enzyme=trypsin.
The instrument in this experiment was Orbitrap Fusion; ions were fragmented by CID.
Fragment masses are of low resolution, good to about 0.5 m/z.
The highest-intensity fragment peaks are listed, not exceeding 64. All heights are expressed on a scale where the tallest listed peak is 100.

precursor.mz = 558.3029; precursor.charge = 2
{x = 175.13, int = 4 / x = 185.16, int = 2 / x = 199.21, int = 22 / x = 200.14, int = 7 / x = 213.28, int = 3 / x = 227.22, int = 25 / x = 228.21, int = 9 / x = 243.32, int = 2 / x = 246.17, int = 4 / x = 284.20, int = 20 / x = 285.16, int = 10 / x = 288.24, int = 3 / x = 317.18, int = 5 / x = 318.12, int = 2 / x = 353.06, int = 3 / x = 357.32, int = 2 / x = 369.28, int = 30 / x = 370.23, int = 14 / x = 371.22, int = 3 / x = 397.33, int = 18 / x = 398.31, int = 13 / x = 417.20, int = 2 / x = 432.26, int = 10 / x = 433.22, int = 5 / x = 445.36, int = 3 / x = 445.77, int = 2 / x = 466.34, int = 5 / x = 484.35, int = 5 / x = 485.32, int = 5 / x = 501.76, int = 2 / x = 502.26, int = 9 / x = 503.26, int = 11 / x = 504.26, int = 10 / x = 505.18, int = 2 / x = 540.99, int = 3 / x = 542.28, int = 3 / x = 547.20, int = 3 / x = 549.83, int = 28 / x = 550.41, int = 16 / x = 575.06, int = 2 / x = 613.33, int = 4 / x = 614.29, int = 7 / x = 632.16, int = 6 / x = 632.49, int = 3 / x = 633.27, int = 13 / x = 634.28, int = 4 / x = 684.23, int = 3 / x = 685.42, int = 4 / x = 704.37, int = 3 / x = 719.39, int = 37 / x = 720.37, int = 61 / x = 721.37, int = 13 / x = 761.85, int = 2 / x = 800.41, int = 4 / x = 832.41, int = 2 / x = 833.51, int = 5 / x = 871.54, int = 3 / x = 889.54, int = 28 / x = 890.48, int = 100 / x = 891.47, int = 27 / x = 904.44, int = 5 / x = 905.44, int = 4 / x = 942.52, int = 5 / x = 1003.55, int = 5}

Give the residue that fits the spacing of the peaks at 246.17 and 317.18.
The separation is 71.01, consistent with alanine (A) at residue mass 71.04.

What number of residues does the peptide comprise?
A total of 11 residues.

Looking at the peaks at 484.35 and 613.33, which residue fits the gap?
The gap comes to 128.98. The residue that fits is glutamate (E), residue mass 129.04.

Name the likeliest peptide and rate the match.
ILGLSEADAAR, probability 99%

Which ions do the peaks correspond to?
175.13 y1; 246.17 y2; 317.18 y3; 432.26 y4; 503.26 y5; 719.39 y7; 832.41 y8; 889.54 y9; 445.36 y9(2+); 502.26 y10(2+); 227.22 b2; 284.20 b3; 397.33 b4; 484.35 b5; 613.33 b6; 485.32 y5-H2O; 614.29 y6-H2O; 871.54 y9-H2O; 466.34 b5-H2O; 199.21 a2; 369.28 a4

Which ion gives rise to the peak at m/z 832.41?
The peak at m/z 832.41 is assigned to y8, which represents the last 8 residues (LSEADAAR), charge 1+.